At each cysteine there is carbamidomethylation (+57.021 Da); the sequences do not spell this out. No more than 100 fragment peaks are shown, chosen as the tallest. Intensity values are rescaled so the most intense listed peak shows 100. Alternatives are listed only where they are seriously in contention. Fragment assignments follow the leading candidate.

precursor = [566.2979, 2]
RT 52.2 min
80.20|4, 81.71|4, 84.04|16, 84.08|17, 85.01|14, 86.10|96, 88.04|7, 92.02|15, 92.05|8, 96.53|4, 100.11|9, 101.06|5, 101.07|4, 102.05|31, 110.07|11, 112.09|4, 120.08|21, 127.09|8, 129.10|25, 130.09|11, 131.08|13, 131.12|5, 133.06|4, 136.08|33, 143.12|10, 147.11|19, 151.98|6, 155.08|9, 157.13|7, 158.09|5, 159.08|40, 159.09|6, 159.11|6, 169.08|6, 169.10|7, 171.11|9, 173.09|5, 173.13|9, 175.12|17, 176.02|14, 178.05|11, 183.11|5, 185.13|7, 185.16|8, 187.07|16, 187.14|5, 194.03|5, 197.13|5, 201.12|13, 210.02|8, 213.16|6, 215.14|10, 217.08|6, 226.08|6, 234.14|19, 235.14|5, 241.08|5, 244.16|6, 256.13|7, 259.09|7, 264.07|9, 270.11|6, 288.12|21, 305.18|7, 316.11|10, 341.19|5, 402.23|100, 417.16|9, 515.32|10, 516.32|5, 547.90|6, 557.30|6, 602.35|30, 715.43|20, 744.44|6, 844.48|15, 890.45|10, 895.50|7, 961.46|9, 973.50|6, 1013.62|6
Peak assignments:
147.11,y1
234.14,y2
305.18,y3
402.23,y4
515.32,y5
602.35,y6
715.43,y7
844.48,y8
159.08,b2
288.12,b3
417.16,b4
129.10,y1-H2O
130.09,y1-NH3
270.11,b3-H2O
131.08,a2
557.30,precursor-H2O^2
169.10,int. PA
173.13,int. LS-CO
183.11,int. LS-H2O
187.07,int. GE
201.12,int. LS
241.08,int. EE-H2O
256.13,int. PAS
259.09,int. EE
316.11,int. GEE
84.04,imm E-H2O
84.08,imm K-NH3
86.10,imm L/I
102.05,imm E
Interpretation: TGEELSIPASK
Estimated confidence: 99%
Other candidates: none found
PTMs: none
Formula: C48H82N12O19
Explained intensity: 59%
Bonds covered: 9 of 10
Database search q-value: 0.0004
Precursor neutral mass: 1130.581 Da
Residues whose order the peaks leave open: T1-G2

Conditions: Metaproteomics of free-living bacterioplankton (0.2–3 µm) during a North Sea spring phytoplankton bloom, sampled at 7 am and 9 pm on three consecutive days to resolve semi-diurnal changes, plus single morning samples six days before and four days after to capture longer-term changes. Each filter was analysed in replicate by gel fractionation LC-MS/MS. Proteolysis was carried out with trypsin. Instrument = Q Exactive; fragmentation = HCD.